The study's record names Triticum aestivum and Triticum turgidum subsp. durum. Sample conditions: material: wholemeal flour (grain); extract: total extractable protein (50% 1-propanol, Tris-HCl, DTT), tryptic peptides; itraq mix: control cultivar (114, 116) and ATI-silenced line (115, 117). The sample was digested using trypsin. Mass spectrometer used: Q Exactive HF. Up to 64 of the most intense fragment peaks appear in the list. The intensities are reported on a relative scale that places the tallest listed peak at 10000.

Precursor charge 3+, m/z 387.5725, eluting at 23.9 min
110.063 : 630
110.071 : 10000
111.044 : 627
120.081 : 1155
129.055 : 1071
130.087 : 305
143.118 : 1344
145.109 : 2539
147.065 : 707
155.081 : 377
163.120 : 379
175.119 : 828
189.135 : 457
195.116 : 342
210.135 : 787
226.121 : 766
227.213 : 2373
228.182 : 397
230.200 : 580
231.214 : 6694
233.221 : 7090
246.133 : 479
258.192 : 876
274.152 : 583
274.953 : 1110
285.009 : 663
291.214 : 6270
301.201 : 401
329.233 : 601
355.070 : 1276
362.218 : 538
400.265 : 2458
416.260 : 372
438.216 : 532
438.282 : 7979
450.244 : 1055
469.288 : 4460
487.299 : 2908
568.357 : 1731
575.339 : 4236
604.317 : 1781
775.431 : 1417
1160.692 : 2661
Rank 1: [+144.1021]-LAASVHFK[+144.1021] - confident
Modified residues: an iTRAQ 4-plex tag on the N-terminus and an iTRAQ 4-plex tag on K8; Observed mass: 1159.696 Da
Fragment ions:
- y_1, 291.214
- y_2, 438.282
- y_3, 575.339
- b_1, 258.192
- b_2, 329.233
- b_3, 400.265
- b_4, 487.299
- b_6(2+), 362.218
- b_4-H2O, 469.288
- b_5-H2O, 568.357
- a_1, 230.200
- precursor, 1160.692
- imm. H, 110.071
- imm. F, 120.081
- whole tag, 145.109